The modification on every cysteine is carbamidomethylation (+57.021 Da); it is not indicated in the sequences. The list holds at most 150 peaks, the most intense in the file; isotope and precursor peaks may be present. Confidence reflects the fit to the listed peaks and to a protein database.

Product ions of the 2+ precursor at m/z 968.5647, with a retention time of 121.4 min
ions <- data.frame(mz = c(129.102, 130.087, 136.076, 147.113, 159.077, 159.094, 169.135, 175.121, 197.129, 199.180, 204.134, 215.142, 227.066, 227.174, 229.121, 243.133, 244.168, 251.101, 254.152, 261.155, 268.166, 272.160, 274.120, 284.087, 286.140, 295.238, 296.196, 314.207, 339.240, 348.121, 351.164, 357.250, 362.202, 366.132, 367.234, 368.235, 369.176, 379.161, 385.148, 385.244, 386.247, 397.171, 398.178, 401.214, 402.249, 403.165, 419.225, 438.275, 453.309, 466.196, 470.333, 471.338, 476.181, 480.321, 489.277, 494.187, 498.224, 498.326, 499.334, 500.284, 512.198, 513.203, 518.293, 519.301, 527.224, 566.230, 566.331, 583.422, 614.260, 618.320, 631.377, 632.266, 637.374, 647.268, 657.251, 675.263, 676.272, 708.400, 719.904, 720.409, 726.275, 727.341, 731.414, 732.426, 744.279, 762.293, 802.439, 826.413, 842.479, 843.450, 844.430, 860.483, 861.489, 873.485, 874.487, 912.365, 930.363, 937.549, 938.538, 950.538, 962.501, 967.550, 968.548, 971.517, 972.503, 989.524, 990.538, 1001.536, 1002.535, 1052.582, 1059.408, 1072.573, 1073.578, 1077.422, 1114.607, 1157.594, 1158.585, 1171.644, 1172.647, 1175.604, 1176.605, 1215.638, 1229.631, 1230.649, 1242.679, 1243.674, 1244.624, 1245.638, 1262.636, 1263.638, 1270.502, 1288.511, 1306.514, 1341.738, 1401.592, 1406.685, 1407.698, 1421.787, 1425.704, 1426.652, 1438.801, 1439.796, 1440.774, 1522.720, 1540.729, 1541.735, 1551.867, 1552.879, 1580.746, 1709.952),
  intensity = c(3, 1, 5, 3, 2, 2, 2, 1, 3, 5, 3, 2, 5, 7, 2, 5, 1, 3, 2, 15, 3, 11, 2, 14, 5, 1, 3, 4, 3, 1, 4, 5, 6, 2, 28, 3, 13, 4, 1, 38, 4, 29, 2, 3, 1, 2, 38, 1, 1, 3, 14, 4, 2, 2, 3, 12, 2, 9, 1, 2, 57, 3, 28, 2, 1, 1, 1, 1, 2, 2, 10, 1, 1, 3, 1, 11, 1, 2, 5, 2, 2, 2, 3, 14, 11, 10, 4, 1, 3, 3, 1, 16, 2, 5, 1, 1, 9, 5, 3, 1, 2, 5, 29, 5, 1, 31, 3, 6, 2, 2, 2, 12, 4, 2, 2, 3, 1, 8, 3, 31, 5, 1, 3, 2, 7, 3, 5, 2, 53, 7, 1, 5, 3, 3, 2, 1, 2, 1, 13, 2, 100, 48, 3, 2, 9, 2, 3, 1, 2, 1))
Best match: LISAIPVAVAQAAIESGVAR, high
Modified residues: none; Precursor mass error: -0.2 ppm; Intensity explained: 35%; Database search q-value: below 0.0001; Order taken from the database: A13-I14, G17-A19
Peak assignments: {"175.121": "y(1)", "199.180": "a(2)", "227.174": "b(2)", "268.166": "int PVA", "272.160": "int ISA", "296.196": "b(3)-H2O", "314.207": "b(3)", "357.250": "a(4)", "367.234": "b(4)-H2O", "368.235": "b(4)-H2O+i", "385.244": "b(4)", "386.247": "b(4)+i", "402.249": "y(4)", "470.333": "a(5)", "471.338": "a(5)+i", "480.321": "b(5)-H2O", "489.277": "y(5)", "498.326": "b(5)", "499.334": "b(5)+i", "566.331": "int PVAVAQ", "618.320": "y(6)", "719.904": "y(15)²⁺", "720.409": "y(15)²⁺+i", "802.439": "y(8)", "873.485": "y(9)", "874.487": "y(9)+i", "1001.536": "y(10)", "1002.535": "y(10)+i", "1072.573": "y(11)", "1073.578": "y(11)+i", "1171.644": "y(12)", "1172.647": "y(12)+i", "1242.679": "y(13)", "1243.674": "y(13)+i", "1341.738": "y(14)", "1421.787": "y(15)-NH3", "1438.801": "y(15)", "1439.796": "y(15)+i", "1709.952": "y(18)"}

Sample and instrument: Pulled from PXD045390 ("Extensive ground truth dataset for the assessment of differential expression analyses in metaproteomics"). The protease used was trypsin. Setup: Orbitrap Exploris 480, HCD.